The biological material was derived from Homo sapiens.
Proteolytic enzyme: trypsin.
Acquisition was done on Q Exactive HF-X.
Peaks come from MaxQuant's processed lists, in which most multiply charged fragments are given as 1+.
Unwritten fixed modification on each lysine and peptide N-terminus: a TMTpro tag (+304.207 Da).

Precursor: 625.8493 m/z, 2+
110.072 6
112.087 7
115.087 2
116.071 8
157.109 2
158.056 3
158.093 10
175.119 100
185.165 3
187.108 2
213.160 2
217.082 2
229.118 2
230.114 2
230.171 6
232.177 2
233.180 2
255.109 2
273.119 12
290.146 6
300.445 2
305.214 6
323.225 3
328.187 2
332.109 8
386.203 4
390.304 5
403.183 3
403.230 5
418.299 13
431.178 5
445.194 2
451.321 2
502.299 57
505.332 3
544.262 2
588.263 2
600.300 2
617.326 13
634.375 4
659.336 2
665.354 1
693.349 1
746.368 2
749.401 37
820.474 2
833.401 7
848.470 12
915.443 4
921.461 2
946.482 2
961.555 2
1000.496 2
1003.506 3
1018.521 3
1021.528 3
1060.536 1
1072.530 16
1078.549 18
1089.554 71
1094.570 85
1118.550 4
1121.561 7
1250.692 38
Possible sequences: {"LSEN(deam)VIDR": "99%"}
Modified residues: deamidation on N4
Error: +0.1 ppm
Explained intensity: 57%
Protein match: MICOS complex subunit MIC19 (CHCHD3, Q9NX63)
Position in protein: 28-35
Fragment annotation: [(112.087, "immonium R-17"), (157.109, "y1-18"), (158.093, "y1-17"), (175.119, "y1"), (185.165, "internal VI-28"), (213.160, "internal VI"), (217.082, "internal SE"), (229.118, "internal ID"), (273.119, "y2-17"), (290.146, "y2"), (305.214, "intact tag"), (328.187, "internal N(deam)VI"), (332.109, "internal SEN(deam)"), (386.203, "y3-17"), (390.304, "a1"), (403.230, "y3"), (418.299, "b1"), (431.178, "internal SEN(deam)V"), (502.299, "y4"), (505.332, "b2"), (600.300, "y5-17"), (617.326, "y5"), (634.375, "b3"), (746.368, "y6"), (749.401, "b4"), (820.474, "a5"), (833.401, "y7"), (848.470, "b5"), (961.555, "b6"), (1250.692, "precursor")]